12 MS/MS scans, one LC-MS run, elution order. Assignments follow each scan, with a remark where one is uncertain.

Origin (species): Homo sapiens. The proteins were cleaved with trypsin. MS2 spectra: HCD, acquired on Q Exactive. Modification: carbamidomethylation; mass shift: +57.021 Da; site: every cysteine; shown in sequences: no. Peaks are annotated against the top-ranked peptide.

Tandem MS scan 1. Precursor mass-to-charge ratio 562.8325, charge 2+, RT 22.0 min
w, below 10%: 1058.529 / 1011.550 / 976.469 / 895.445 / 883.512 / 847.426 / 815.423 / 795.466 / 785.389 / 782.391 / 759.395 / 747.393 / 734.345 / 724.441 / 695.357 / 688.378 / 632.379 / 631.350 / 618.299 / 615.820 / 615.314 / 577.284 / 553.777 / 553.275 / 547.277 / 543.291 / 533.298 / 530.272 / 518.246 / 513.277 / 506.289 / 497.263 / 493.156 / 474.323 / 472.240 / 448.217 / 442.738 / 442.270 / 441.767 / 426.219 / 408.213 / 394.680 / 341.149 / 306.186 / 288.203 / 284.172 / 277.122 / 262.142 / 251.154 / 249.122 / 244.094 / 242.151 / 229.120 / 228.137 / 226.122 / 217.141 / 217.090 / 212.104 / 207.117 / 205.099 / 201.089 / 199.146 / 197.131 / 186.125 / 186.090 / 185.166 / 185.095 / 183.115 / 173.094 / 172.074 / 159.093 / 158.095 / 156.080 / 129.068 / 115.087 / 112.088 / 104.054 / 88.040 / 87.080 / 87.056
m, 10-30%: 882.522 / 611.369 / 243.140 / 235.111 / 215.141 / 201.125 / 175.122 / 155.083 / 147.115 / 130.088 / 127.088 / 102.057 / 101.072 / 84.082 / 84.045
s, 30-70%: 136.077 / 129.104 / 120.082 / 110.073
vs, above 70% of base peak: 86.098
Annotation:
mz,ion
84.045,imm E-H2O
86.098,imm L/I
102.057,imm E
110.073,imm H
112.088,imm R-NH3
158.095,y1-NH3
175.122,y1
215.141,a2
243.140,b2
288.203,y2
306.186,y5++
441.767,y8++
442.270,y8++ isotope
506.289,y9++
611.369,y5
724.441,y6
882.522,y8
1011.550,y9
Top candidate: IESAIHSVLR
Confidence in the match: 0.55
Alternatives: other, probability 0.45

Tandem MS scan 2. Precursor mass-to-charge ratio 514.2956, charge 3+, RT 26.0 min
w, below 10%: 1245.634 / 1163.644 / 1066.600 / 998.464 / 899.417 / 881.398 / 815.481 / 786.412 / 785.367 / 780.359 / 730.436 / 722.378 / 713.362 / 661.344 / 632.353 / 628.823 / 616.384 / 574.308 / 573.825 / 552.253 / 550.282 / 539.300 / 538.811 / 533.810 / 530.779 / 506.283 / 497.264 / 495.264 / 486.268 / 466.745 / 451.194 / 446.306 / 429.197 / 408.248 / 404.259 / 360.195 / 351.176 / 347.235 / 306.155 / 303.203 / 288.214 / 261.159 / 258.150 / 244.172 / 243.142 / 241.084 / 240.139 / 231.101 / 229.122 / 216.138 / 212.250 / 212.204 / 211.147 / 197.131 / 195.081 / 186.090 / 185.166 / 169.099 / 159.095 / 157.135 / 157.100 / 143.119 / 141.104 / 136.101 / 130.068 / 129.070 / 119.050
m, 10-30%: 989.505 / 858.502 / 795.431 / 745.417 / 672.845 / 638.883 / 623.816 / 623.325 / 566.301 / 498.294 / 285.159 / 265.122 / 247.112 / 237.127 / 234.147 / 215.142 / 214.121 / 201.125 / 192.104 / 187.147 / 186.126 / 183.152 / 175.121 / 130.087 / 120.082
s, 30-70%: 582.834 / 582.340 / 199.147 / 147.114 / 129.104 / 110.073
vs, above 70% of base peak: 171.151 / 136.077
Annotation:
mz,ion
110.073,imm H
129.104,y1-H2O
130.087,y1-NH3
136.077,imm Y
147.114,y1
237.127,a2
247.112,b2-H2O
265.122,b2
303.203,y3
360.195,b3-H2O
404.259,y4
498.294,y9++
533.810,y10++
573.825,y11-NH3++
582.340,y11++
638.883,y12++
661.344,int PAHQNL
730.436,y7
858.502,y8
1066.600,y10
1163.644,y11
Top candidate: YTIPAHQNLVTGVK
Confidence in the match: 0.99
Chemical formula: C70H113N19O20
Cleavages seen: 9 of 13
From protein: U4/U6 small nuclear ribonucleoprotein Prp4 (PRPF4, O43172)
Order taken from the database: Y1-T2, N8-V10, G12-V13

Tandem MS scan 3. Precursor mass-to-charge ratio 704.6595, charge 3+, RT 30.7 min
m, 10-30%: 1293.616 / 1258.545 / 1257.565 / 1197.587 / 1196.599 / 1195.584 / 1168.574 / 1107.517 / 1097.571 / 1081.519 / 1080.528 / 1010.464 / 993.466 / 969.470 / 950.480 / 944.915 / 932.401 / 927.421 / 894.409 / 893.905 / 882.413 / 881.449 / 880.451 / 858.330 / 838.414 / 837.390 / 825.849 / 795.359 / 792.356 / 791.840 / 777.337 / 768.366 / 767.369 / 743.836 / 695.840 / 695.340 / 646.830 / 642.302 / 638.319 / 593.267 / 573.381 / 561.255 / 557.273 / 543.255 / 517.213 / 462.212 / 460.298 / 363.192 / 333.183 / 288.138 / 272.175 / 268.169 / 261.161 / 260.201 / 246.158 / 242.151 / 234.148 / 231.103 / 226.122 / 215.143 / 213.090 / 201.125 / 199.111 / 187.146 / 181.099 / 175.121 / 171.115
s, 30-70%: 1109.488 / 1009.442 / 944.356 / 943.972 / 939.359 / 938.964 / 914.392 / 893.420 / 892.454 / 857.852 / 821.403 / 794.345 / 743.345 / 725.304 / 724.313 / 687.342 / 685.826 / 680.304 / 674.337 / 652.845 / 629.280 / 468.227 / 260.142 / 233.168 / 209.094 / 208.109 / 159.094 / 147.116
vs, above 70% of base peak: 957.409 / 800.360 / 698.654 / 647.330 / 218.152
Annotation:
mz,ion
147.116,y1
159.094,imm W
201.125,y2-NH3
208.109,b2-H2O
209.094,b2-NH3
218.152,y2
226.122,b2
333.183,y3
517.213,int TWND
543.255,y9++
593.267,y5
629.280,y11++
680.304,y6
685.826,y12++
698.654,p-H2O+++
724.313,b6-H2O
725.304,b6-NH3
743.345,y13++
791.840,y14-NH3++
794.345,y7
800.360,y14++
837.390,b7-H2O
893.420,y15++
894.409,b8-H2O
957.409,y8
1009.442,b9-H2O
1257.565,y11
Top candidate: QPTWNDLGDKYNSMEDAK
Confidence in the match: 0.99
Chemical formula: C90H134N24O33S
Cleavages seen: 14 of 17
From protein: Thioredoxin domain-containing protein 5 (TXNDC5, Q8NBS9)
Order taken from the database: Q1-P2, G8-D9, M14-E15

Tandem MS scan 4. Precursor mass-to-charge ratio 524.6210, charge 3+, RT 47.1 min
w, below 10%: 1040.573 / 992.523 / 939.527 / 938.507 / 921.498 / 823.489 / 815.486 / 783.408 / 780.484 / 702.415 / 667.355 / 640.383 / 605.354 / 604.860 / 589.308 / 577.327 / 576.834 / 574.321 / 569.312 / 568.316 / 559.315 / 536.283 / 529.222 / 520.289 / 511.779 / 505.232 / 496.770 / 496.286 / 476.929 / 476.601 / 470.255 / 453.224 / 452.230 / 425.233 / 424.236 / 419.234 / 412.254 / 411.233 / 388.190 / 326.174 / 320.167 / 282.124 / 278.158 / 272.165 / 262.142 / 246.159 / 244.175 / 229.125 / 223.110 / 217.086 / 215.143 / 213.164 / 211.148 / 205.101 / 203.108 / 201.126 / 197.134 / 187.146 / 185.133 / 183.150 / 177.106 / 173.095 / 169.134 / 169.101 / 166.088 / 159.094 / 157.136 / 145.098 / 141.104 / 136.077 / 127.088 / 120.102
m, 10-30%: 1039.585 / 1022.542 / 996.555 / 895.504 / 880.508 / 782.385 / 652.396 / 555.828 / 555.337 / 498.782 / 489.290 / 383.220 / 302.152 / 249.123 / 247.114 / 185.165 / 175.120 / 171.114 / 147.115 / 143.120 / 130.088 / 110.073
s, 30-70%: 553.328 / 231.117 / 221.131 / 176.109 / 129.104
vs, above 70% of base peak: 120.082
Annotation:
mz,ion
110.073,imm H
120.082,imm F
129.104,y1-H2O
130.088,y1-NH3
147.115,y1
278.158,y2
282.124,b3
424.236,a5
452.230,b5
476.601,y12+++
496.770,y8++
574.321,b11++
667.355,y5
782.385,y6
992.523,y8
Top candidate: SGHGLKPLDIEFMK
Confidence in the match: 0.95
Chemical formula: C71H114N18O20S
Cleavages seen: 9 of 13
From protein: Septin-7 (SEPTIN7, Q16181)
Order taken from the database: S1-G2, G4-L5, P7-L8, I10-E11

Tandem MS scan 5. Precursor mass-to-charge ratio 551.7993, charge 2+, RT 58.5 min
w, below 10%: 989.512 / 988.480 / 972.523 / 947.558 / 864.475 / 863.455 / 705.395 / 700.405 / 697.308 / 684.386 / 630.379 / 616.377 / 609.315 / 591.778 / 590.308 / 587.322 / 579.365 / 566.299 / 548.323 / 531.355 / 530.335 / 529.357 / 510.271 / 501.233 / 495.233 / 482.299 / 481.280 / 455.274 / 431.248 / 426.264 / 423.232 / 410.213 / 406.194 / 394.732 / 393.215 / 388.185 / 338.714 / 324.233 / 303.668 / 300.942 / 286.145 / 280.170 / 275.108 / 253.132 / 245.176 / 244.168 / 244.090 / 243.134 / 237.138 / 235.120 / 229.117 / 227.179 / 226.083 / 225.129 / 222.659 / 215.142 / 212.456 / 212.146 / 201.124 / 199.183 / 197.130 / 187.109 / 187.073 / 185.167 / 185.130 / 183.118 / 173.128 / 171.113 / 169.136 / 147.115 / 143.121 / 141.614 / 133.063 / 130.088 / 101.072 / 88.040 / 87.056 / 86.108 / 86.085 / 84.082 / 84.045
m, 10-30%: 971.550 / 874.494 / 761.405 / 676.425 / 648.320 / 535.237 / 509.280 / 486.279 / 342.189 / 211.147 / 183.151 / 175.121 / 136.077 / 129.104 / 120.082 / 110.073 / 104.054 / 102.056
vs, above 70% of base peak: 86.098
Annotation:
mz,ion
84.045,imm E-H2O
86.098,imm L/I
102.056,imm E
104.054,imm M
175.121,y1
324.233,int PLL
342.189,b3
388.185,y3-H2O
406.194,y3
455.274,b4
486.279,y8++
535.237,y4
648.320,y5
761.405,y6
874.494,y7
971.550,y8
Top candidate: MPLLLECAR
Confidence in the match: 0.99
Chemical formula: C47H83N13O13S2
Cleavages seen: 7 of 8
From protein: Importin-5 (IPO5, O00410)
Order taken from the database: C7-A8

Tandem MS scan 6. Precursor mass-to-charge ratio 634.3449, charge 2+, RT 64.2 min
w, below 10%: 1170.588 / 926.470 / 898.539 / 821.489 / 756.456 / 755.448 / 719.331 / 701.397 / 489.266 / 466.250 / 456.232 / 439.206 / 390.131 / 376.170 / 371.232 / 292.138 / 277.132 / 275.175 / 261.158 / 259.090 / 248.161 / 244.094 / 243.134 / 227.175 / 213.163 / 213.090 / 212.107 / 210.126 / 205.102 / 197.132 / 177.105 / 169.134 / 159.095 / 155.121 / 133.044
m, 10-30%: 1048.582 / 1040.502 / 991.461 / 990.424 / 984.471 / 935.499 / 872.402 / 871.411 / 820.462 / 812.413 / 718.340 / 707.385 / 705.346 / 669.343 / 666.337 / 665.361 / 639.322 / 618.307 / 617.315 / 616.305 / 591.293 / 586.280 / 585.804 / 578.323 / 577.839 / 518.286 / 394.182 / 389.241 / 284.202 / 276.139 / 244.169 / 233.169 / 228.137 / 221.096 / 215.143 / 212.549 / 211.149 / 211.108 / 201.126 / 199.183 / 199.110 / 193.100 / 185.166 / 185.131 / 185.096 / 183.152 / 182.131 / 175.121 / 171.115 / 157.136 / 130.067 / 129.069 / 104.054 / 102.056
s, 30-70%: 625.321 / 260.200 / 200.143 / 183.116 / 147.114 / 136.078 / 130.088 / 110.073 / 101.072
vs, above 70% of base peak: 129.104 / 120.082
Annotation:
mz,ion
120.082,imm F
136.078,imm Y
157.136,a2
175.121,y1
185.131,b2
284.202,b3
669.343,y5
871.411,y7
984.471,y8
Top candidate: IAVISDSYFPR
Confidence in the match: 0.25
Alternatives: other, probability 0.75

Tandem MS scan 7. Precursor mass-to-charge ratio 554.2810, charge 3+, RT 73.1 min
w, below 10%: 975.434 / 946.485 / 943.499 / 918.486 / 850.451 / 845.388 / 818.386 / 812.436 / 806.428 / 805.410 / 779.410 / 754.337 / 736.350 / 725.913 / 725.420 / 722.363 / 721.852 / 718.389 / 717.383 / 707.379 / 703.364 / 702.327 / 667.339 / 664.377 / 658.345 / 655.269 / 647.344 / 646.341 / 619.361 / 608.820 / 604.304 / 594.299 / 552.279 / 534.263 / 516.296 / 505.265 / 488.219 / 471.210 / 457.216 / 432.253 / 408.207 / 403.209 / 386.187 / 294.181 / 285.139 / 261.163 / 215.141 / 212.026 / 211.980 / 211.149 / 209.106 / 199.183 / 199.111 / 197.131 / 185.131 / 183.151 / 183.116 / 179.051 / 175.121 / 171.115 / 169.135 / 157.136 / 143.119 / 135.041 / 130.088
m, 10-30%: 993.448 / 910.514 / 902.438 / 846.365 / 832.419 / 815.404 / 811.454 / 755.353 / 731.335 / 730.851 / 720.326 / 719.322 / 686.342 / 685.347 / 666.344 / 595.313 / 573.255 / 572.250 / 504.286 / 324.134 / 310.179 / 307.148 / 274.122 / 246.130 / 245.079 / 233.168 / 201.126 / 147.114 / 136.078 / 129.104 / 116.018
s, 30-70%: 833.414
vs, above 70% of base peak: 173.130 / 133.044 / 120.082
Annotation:
mz,ion
129.104,y1-H2O
130.088,y1-NH3
133.044,imm C(cam)
147.114,y1
173.130,a2
183.116,b2-H2O
201.126,b2
307.148,y2
534.263,b9++
552.279,y9++
594.299,y5
608.820,y10++
666.344,y11++
707.379,y6
721.852,y12-H2O++
730.851,y12++
806.428,y7
943.499,y8
Top candidate: SIEDICHVLSTVCK
Confidence in the match: 0.98
Chemical formula: C69H117N19O24S2
Cleavages seen: 10 of 13
From protein: Replication factor C subunit 3 (RFC3, P40938)
Order taken from the database: S1-I2, S10-V12

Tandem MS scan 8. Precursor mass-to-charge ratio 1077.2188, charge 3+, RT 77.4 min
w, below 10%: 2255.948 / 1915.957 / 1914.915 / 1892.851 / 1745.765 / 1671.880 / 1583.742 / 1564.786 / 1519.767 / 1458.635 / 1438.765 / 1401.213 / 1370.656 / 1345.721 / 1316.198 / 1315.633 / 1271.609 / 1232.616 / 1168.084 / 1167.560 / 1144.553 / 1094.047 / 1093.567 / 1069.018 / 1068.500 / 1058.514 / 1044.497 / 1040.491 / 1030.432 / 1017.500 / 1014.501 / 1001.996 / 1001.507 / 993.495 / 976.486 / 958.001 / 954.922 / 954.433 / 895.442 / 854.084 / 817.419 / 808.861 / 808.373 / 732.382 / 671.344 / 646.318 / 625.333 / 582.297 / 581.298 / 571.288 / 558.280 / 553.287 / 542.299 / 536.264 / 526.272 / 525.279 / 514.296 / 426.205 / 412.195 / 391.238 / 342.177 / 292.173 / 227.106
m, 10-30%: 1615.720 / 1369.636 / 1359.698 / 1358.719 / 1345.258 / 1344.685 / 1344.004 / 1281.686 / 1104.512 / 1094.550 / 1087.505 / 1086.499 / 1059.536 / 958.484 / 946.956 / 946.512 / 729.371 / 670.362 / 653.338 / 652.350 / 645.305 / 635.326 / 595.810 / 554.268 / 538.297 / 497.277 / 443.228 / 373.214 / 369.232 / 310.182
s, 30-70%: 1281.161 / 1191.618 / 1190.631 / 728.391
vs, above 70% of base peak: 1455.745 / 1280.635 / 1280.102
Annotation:
mz,ion
369.232,y3
412.195,b5-NH3
525.279,b6-NH3
542.299,b6
581.298,b7-H2O
582.297,b7-NH3
595.810,y10++
652.350,b8-H2O
653.338,b8-NH3
670.362,b8
671.344,y12-NH3++
728.391,y13++
958.484,y17++
993.495,y18-NH3++
1001.996,y18++
1093.567,y9
1094.550,y20++
1168.084,y21++
1190.631,y10
1271.609,y24-H2O++
1280.635,y24++
1344.685,y26++
1358.719,y12
1401.213,y27++
1438.765,y13-NH3
1455.745,y13
1519.767,b31-NH3++
1915.957,y17
Top candidate: VGGTNLGAPGAFGQSPFSQ(deam)PPAPPHQNTFPPR
Confidence in the match: 0.55
Alternatives: VGGTNLGAPGAFGQ(deam)SPFSQPPAPPHQNTFPPR, probability 0.30; other, probability 0.15
From protein: Far upstream element-binding protein 3 (FUBP3, Q96I24)

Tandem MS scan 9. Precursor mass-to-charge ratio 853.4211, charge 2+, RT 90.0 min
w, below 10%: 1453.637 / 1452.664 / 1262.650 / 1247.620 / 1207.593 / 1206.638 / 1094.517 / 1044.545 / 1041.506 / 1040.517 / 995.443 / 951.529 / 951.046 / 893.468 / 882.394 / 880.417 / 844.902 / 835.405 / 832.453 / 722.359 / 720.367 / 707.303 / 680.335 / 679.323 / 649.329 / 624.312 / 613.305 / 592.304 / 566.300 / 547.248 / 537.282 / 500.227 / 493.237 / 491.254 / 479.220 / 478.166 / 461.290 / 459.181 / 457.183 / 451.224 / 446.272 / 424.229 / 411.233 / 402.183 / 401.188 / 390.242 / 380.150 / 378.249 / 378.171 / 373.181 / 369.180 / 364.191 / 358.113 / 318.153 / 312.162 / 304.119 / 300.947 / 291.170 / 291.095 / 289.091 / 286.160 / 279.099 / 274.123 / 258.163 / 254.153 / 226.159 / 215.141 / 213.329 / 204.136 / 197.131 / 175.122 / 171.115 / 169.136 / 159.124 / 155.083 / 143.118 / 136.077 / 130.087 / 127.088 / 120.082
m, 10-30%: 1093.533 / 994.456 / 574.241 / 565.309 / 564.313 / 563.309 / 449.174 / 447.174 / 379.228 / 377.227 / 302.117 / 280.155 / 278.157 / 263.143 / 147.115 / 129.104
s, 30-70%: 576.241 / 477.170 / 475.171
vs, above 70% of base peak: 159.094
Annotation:
mz,ion
127.088,a2
129.104,y1-H2O
130.087,y1-NH3
147.115,y1
155.083,b2
204.136,y2
226.159,a3
254.153,b3
291.170,y3
369.180,b4
390.242,y4
500.227,b5
592.304,y6
613.305,b6
649.329,y7
720.367,y8
844.902,p-NH3++
880.417,y9
994.456,y10
1093.533,y11
1452.664,y14
Top candidate: GPVDMLVNCAGMAVSGK
Confidence in the match: 0.90
Chemical formula: C70H120N20O23S3
Cleavages seen: 14 of 16
From protein: 3-ketodihydrosphingosine reductase (KDSR, Q06136)
Order taken from the database: G1-P2, M12-A13

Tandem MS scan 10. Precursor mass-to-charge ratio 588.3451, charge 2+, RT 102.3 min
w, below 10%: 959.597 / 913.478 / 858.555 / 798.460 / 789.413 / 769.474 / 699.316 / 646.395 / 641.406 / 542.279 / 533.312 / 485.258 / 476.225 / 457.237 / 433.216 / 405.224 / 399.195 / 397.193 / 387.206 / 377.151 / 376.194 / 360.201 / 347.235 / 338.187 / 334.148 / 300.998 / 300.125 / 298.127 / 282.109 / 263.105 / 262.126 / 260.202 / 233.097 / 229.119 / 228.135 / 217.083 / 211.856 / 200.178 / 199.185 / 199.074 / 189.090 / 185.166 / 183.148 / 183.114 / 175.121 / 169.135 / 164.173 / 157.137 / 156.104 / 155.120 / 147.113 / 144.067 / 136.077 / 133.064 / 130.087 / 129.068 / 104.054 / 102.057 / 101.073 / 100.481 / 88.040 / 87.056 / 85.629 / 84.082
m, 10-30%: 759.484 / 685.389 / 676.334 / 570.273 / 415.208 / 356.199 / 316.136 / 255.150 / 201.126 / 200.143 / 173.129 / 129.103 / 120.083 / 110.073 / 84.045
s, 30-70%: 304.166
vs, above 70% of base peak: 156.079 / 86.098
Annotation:
mz,ion
84.082,imm K-NH3
86.098,imm L/I
88.040,a1
129.103,y1-H2O
130.087,y1-NH3
147.113,y1
189.090,a2
199.074,b2-H2O
217.083,b2
260.202,y2
300.125,b3-H2O
347.235,y3
387.206,int IWS
399.195,b4-H2O
533.312,y4
646.395,y5
759.484,y6
858.555,y7
959.597,y8
Top candidate: DTTVLIWSLK
Confidence in the match: 0.99
Chemical formula: C55H90N12O16
Cleavages seen: 8 of 9
From protein: Transducin beta-like protein 2 (TBL2, Q9Y4P3)
Order taken from the database: D1-T2

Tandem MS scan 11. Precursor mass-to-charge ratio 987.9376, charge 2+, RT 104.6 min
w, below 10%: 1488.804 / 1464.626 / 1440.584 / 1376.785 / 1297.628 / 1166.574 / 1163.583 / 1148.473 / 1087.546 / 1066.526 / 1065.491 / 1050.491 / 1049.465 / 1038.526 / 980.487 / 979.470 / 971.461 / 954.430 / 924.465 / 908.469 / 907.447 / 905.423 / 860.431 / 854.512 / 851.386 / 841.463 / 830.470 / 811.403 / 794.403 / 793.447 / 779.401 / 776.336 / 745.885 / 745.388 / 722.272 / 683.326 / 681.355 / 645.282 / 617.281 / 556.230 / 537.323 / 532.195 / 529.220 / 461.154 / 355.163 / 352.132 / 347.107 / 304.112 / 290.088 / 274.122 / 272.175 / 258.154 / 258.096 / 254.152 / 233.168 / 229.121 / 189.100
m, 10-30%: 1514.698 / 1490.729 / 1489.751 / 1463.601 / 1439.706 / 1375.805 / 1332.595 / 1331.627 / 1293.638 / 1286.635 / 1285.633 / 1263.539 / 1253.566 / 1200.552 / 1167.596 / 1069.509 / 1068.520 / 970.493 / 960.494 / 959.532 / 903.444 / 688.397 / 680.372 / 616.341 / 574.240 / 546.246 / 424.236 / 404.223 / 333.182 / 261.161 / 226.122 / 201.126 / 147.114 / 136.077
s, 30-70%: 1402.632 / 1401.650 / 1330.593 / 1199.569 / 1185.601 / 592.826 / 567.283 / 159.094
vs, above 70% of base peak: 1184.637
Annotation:
mz,ion
136.077,imm Y
147.114,y1
333.182,y3
404.223,y4
461.154,b5
556.230,b6-H2O
567.283,y5
574.240,b6
617.281,a7
645.282,b7
680.372,y6
793.447,y7
908.469,y8
1050.491,y9-H2O
1068.520,y9
1199.569,y10
1330.593,y11
1401.650,y12
1514.698,y13
Top candidate: GGGCELAMMCDIIYAGEK
Confidence in the match: 0.99
Chemical formula: C81H131N21O28S4
Cleavages seen: 12 of 17
From protein: Enoyl-CoA hydratase, mitochondrial (ECHS1, P30084)
Order taken from the database: G1-E5, G16-E17

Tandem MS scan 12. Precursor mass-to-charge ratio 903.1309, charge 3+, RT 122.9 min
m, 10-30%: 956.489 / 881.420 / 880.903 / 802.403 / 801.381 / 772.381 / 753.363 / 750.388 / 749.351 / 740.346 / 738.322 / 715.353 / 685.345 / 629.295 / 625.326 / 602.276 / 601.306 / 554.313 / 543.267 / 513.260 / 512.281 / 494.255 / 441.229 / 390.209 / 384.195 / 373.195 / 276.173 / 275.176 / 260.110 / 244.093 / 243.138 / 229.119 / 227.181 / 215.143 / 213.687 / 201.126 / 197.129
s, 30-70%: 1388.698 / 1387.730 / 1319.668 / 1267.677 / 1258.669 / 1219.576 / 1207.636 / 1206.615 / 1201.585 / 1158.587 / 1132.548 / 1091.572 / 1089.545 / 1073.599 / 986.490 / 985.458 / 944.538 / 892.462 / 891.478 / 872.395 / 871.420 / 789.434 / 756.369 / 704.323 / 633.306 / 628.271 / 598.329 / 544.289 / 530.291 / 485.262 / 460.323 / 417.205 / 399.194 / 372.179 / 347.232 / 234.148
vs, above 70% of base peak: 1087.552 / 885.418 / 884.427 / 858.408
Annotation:
mz,ion
234.148,y2
347.232,y3
441.229,b4
460.323,y4
554.313,b5
685.345,b6
871.420,b8
872.395,b17-H2O++
881.420,b17++
944.538,y8
985.458,b10
1073.599,y9
1132.548,b11
1206.615,y22++
1219.576,b12
1258.669,y11
1387.730,y12
Top candidate: GVHFLMADGGFSVEGQENLQEILSK selected as M+2
Confidence in the match: 0.99
Chemical formula: C119H185N31O39S
Cleavages seen: 15 of 24
From protein: Cap-specific mRNA (nucleoside-2'-O-)-methyltransferase 1 (CMTR1, Q8N1G2)
Order taken from the database: G1-H3, A7-D8, G15-Q16, N18-E21, S24-K25